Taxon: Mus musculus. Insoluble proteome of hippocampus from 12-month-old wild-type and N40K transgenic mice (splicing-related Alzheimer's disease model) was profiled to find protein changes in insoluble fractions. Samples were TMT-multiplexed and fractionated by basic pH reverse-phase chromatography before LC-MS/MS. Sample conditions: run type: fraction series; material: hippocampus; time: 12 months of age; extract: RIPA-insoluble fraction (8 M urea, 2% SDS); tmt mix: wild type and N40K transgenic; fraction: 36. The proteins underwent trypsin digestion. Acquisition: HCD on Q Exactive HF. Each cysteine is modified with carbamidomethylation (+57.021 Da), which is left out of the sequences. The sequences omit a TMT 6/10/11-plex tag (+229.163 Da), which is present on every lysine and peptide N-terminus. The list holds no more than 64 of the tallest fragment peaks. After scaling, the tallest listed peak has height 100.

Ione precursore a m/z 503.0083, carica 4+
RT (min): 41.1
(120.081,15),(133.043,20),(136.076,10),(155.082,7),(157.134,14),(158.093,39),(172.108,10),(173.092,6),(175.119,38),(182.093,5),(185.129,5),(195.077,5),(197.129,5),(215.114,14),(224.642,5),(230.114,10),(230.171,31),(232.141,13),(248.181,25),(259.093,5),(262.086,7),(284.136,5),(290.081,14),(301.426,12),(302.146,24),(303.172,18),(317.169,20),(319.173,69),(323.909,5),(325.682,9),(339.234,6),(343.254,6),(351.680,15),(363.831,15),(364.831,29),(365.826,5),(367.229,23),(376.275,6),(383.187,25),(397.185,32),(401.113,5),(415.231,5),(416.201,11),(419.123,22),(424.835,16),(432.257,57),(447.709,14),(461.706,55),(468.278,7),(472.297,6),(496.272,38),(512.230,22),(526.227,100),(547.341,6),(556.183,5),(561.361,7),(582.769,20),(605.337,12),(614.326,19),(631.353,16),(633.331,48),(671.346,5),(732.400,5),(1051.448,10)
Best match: HEHCEELLTQALSGR (0.99)
PTMs: only the fixed ones
Calculated monoisotopic mass: 2007.9999 Da
Error: +2.1 ppm
Neutral mass: 2008.004 Da
Order taken from the database: Q10-A11
Peak labels: 526.227 (b6++), 319.173 (y3+), 432.257 (y4+), 461.706 (b5++), 633.331 (b3+), 158.093 (y1-NH3+), 175.119 (y1+), 496.272 (b2+), 397.185 (b4++), 230.171 (intact tag), 302.146 (y3-NH3+), 367.229 (b1+), 419.123 (int(CEE)), 133.043 (Imm-C(cam)), 317.169 (b3++), 582.769 (b7++), 614.326 (y6-NH3+), 631.353 (y6+), 215.114 (y2-NH3+), 157.134 (int(AL-CO)), 290.081 (int(CE)), 232.141 (y2+), 605.337 (a3+), 1051.448 (b6+), 230.114 (int(TQ)), 262.086 (int(CE-CO)), 468.278 (a2+), 339.234 (a1+), 415.231 (y4-NH3+), 185.129 (int(AL)), 556.183 (int(EHCE)), 259.093 (int(EE)), 401.113 (int(CEE-H2O)), 732.400 (y7+)